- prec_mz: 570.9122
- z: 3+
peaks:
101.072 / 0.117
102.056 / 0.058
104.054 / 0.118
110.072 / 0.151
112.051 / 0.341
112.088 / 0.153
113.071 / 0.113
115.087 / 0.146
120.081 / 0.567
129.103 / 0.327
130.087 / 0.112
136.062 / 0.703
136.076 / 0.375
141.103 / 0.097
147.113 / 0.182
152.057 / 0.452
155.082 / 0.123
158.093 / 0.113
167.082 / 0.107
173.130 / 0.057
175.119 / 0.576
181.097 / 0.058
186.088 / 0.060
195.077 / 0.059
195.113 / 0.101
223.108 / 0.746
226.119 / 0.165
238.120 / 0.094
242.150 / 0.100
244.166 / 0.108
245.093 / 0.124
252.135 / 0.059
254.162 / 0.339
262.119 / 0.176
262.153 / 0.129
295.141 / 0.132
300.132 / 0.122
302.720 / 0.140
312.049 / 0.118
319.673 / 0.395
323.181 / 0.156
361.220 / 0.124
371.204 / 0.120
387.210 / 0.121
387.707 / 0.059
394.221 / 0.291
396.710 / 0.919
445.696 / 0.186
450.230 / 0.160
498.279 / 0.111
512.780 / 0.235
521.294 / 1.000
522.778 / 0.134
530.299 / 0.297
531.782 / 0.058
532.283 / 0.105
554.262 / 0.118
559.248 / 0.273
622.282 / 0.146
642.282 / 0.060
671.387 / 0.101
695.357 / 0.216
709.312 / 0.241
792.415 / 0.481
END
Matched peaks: 175.119 y1 +R, 262.153 y2 +S, 450.230 y4 +TS, 622.282 y6 +GD, 709.312 y7 +S, 254.162 b2 +RP, 158.093 y1-NH3, 394.221 b4-H3PO4, 323.181 b7-H3PO4++, 387.210 b9-H3PO4++, 104.054 immonium M, 112.088 immonium R-NH3
Plausible peptides:
  RPGT[Phospho]PPGAGMSGDTSSR (near certain, 99%)
PTMs: phosphorylation on T4
Monoisotopic mass: 1709.7192 Da
Mass error: -2.6 ppm
Bond coverage: 6 of 16
Residues whose order the peaks leave open: R1-P2, G3-M10, G12-D13, T14-S15

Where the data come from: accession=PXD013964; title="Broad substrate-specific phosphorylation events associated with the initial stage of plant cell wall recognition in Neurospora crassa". Taxonomy: Neurospora crassa. Recorded for this sample: strain: FGSC 2489; genotype: wild type; medium: Vogel's salts, pre-grown on 2% sucrose; treatment: D-glucose; dose: 2 mM; time: 2 minute; extract: IMAC phosphopeptide enrichment. Proteolytic enzyme: trypsin. MS instrument: Q Exactive.